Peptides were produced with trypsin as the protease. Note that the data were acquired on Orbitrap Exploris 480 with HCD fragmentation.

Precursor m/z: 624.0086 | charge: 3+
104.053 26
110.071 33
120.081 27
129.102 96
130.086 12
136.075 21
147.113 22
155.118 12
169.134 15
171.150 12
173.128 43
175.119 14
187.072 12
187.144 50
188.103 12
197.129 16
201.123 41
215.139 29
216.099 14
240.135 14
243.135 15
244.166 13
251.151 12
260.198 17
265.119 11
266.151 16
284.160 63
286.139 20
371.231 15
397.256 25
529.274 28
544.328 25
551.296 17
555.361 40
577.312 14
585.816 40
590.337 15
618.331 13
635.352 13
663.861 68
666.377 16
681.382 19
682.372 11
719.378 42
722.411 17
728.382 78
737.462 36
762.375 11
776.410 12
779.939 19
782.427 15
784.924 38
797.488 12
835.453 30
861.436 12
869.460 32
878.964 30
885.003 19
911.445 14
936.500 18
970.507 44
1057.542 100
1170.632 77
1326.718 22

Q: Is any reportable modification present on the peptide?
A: No, none to report.

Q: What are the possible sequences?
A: LSTLEGVLSTSTHFHLK
P(correct): 99%

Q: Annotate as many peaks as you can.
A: immonium H 110.071, immonium F 120.081, y1-H2O 129.102, y1-NH3 130.086, y1 147.113, a2 173.128, int EG 187.072, int TL-CO 187.144, int TL-H2O 197.129, b2 201.123, int TL 215.139, int LE 243.135, int HL 251.151, y2 260.198, b3-H2O 284.160, int EGV 286.139, y3 397.256, y9 2+ 529.274, y4 544.328, y10 2+ 585.816, precursor-NH3 3+ 618.331, y11 2+ 635.352, y5 681.382, b7-H2O 682.372, y13-H2O 2+ 719.378, y13 2+ 728.382, y14-NH3 2+ 776.410, y6 782.427, y14 2+ 784.924, y15 2+ 835.453, y7 869.460, y16 2+ 878.964, y8 970.507, y9 1057.542, y10 1170.632, y12 1326.718

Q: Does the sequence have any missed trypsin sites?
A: It has none.

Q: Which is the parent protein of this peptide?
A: Transcriptional regulator, AsnC family (Amuc_1770, B2UMN2), residues 123 to 139.

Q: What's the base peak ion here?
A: The peak at m/z 1057.542 is assigned to y9, which represents the last 9 residues (STSTHFHLK), charge 1+.

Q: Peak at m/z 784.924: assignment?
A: m/z 784.924: y14 2+, the last 14 residues (LEGVLSTSTHFHLK), charge 2+.